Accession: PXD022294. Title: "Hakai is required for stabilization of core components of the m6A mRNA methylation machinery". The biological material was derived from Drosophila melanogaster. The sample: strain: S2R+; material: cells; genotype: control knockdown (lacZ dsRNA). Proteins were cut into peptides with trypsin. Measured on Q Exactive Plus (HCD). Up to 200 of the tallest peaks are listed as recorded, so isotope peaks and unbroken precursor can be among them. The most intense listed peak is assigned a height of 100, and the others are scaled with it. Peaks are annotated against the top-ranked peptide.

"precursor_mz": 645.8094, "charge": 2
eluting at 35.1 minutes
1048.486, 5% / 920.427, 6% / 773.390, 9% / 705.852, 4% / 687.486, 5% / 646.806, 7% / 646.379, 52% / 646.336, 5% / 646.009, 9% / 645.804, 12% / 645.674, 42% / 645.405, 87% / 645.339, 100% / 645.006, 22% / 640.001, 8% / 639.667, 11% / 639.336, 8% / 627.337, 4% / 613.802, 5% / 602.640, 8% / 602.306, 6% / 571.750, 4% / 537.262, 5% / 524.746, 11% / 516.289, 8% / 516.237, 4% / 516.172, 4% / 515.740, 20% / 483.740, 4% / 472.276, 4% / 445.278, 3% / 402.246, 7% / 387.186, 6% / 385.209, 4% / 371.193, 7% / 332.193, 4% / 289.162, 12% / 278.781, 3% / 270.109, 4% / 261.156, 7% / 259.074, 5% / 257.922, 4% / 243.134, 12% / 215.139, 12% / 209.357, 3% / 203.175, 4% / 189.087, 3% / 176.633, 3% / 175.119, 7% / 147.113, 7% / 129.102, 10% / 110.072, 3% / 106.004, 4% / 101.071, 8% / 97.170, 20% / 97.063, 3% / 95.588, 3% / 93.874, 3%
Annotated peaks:
101.071 → Q immonium
175.119 → y(1)
215.139 → a(2)
243.134 → b(2)
289.162 → y(2)
371.193 → b(3)
402.246 → y(3)
515.740 → y(8)-18^2
516.289 → y(4)
524.746 → y(8)^2
773.390 → y(6)
920.427 → y(7)
1048.486 → y(8)
Top hit: IEQM(ox)QENINR (99%)
Modifications: oxidation on M4 | Calculated mass: 1289.6034 Da | Error: +0.7 ppm | Intensity explained: 19% | Cleavages seen: 7 of 9 | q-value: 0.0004 | Protein: Girdin, isoform A (Girdin, Q9VZT7) | Residues: 503-512 | Measured neutral mass: 1289.604 Da | Stretches of unproven order: I1-E2, Q5-E6